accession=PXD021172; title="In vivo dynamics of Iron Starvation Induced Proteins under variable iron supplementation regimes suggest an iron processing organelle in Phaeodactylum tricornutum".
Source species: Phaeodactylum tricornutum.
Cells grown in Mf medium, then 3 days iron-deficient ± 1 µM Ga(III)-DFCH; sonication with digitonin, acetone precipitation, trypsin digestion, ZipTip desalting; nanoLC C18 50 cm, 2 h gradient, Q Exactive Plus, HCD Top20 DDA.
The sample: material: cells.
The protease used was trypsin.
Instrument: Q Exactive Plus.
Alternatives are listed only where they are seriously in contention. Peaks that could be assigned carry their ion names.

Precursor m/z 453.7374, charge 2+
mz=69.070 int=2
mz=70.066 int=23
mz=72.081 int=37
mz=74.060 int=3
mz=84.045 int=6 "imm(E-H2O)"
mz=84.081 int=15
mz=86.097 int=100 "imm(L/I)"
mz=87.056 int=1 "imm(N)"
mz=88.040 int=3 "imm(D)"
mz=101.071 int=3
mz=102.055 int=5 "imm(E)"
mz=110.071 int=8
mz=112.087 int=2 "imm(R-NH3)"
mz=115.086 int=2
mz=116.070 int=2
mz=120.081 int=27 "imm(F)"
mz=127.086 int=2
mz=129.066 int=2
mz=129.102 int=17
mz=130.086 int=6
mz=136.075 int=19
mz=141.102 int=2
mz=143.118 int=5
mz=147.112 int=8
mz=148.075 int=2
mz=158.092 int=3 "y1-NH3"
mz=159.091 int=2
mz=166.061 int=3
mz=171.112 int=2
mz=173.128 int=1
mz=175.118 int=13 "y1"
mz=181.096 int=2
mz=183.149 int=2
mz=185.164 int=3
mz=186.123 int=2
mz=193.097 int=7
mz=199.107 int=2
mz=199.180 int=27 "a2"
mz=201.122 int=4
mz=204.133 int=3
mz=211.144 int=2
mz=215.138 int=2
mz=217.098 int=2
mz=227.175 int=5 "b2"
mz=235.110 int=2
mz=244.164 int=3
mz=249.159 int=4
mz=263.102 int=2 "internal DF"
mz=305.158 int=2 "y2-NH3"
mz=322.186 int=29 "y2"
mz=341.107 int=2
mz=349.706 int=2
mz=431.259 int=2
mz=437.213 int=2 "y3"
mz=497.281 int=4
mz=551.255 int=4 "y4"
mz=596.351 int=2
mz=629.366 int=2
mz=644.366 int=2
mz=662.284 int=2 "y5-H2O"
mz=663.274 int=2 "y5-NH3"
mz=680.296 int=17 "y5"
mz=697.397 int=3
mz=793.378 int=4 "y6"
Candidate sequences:
  LIENDFR	confident
PTMs: none; Theoretical neutral mass: 905.4607 Da; Mass error: -0.5 ppm; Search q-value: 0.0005; From protein: Ribosomal protein S11 (rps11, A0A6G7IW62); Species: Phaeodactylum tricornutum; Neutral mass: 905.460 Da